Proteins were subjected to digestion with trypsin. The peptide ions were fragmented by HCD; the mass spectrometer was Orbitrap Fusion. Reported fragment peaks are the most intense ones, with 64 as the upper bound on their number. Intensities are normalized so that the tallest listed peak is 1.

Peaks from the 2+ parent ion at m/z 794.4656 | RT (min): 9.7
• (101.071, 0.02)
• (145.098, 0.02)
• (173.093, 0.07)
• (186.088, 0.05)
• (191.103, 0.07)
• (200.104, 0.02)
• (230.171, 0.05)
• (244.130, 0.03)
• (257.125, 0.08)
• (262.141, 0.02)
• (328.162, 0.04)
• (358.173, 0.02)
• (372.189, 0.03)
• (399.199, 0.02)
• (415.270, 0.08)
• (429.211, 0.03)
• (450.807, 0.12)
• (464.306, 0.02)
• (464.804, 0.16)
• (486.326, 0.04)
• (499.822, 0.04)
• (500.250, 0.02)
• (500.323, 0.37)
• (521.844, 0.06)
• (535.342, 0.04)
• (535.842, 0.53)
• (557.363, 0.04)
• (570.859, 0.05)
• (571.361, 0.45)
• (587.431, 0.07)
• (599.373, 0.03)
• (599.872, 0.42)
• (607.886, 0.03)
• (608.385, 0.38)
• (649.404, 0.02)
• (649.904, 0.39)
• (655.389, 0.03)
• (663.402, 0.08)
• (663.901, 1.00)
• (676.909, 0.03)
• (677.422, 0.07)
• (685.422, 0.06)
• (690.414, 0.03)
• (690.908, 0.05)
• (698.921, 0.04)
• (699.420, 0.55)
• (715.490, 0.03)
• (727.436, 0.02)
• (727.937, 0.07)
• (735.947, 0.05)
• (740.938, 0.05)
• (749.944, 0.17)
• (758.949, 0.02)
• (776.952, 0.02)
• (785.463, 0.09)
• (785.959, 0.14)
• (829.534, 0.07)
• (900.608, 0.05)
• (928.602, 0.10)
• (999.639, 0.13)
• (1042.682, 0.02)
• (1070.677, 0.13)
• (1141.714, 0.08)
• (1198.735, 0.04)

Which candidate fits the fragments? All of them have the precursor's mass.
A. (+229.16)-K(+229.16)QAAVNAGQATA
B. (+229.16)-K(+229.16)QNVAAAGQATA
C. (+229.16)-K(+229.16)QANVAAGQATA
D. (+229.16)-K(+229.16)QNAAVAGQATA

Candidate B, (+229.16)-K(+229.16)QNVAAAGQATA. Matching the b and y ions to the spectrum gives 13 for A, 16 for B, 14 for C and 14 for D.

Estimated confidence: confident
Assigned peaks: b9^2 = 663.90 | b10^2 = 699.42 | b6^2 = 535.84 | b7^2 = 571.36 | b8^2 = 599.87 | b11^2 = 749.94 | precursor-NH3^2 = 785.96 | b5 = 999.64 | b6 = 1070.68 | b4 = 928.60 | precursor-H2O^2 = 785.46 | internal AGQ = 257.13 | b7 = 1141.71 | b3 = 829.53 | b1 = 587.43 | y2-H2O = 173.09 | y2 = 191.10 | b10-NH3^2 = 690.91 | a4 = 900.61 | internal GQ = 186.09 | b11-H2O^2 = 740.94 | intact tag = 230.17 | internal AAGQ = 328.16 | b8 = 1198.74 | y5-H2O = 429.21 | y3-H2O = 244.13 | b10-H2O^2 = 690.41 | b2 = 715.49 | b9-NH3^2 = 655.39 | y4-H2O = 372.19 | y3 = 262.14 | a6 = 1042.68 | y6-H2O = 500.25 | internal QA = 200.10 | internal GQAT = 358.17 | Q immonium = 101.07